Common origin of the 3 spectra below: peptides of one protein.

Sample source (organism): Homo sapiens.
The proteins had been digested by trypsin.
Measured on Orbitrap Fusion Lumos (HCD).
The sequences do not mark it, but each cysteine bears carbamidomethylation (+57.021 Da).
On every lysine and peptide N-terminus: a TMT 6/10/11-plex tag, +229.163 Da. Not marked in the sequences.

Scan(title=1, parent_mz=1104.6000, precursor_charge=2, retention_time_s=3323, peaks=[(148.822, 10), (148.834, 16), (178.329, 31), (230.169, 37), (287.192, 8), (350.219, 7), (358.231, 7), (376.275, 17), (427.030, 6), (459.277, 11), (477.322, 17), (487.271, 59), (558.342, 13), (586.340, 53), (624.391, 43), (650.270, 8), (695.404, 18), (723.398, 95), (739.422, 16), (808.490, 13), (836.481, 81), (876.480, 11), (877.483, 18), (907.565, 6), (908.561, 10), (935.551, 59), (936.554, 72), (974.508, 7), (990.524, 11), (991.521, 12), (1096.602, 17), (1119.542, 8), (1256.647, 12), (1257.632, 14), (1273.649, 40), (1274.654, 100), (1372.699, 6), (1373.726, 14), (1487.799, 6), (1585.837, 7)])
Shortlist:
* GAEVHLVPWNHDFTK (very high, 99%)
What each peak is: 376.275: y_1 +K | 477.322: y_2 +T | 624.391: y_3 +F | 739.422: y_4 +D | 876.480: y_5 +H | 990.524: y_6 +N | 1273.649: y_8 +PW | 287.192: b_1 +G | 358.231: b_2 +A | 487.271: b_3 +E | 586.340: b_4 +V | 723.398: b_5 +H | 836.481: b_6 +L | 935.551: b_7 +V | 459.277: a_3 | 558.342: a_4 | 695.404: a_5 | 808.490: a_6 | 350.219: int VHL | 650.270: int PWNHD | 230.169: tag ion | 991.521: y_6 isotope

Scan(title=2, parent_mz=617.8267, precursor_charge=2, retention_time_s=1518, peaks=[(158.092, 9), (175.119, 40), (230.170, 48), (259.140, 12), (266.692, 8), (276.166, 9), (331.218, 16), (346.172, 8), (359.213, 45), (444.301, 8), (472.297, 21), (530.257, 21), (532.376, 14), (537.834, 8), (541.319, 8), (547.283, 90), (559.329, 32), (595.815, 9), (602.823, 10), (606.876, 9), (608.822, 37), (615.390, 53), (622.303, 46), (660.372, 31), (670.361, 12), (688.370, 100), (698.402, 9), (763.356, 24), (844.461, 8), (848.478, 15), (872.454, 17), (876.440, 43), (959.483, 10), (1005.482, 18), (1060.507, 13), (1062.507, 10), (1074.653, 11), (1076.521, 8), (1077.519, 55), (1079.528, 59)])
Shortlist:
* ELSEPSSTR (very high, 99%)
What each peak is: 175.119: y_1 +R | 276.166: y_2 +T | 547.283: y_5 +PSS | 763.356: y_7 +SE | 876.440: y_8 +L | 359.213: b_1 +E | 472.297: b_2 +L | 559.329: b_3 +S | 688.370: b_4 +E | 872.454: b_6 +PS | 959.483: b_7 +S | 158.092: y_1-NH3 | 259.140: y_2-NH3 | 346.172: y_3-NH3 | 530.257: y_5-NH3 | 541.319: b_3-H2O | 670.361: b_4-H2O | 331.218: a_1 | 444.301: a_2 | 660.372: a_4 | 844.461: a_6 | 608.822: parent-H2O++ | 230.170: tag ion

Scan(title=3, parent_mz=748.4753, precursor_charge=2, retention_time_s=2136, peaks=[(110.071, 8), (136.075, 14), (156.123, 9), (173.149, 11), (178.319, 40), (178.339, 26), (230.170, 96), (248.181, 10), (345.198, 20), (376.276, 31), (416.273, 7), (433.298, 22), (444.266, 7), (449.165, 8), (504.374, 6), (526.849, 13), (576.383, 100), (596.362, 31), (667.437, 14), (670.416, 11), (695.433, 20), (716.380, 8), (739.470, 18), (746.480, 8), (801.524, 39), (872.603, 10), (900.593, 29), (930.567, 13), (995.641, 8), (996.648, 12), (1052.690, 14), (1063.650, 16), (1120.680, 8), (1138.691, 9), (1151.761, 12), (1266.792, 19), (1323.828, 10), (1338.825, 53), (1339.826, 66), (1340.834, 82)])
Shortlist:
* DVKVYGK (very high, 99%)
What each peak is: 376.276: y_1 +K | 433.298: y_2 +G | 596.362: y_3 +Y | 695.433: y_4 +V | 1052.690: y_5 +K | 526.849: y_5++ | 1151.761: y_6 +V | 576.383: y_6++ | 345.198: b_1 +D | 444.266: b_2 +V | 801.524: b_3 +K | 900.593: b_4 +V | 1063.650: b_5 +Y | 1120.680: b_6 +G | 416.273: a_2 | 872.603: a_4 | 739.470: parent-H2O++ | 136.075: imm. Y | 230.170: tag ion

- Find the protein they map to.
  Carbamoyl-phosphate synthase [ammonia], mitochondrial (CPS1, P31327).

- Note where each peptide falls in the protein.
  DVKVYGK (208-214), GAEVHLVPWNHDFTK (239-253), ELSEPSSTR (842-850).

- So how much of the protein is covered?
  The protein has 1500 residues and they cover 31 of them (2%).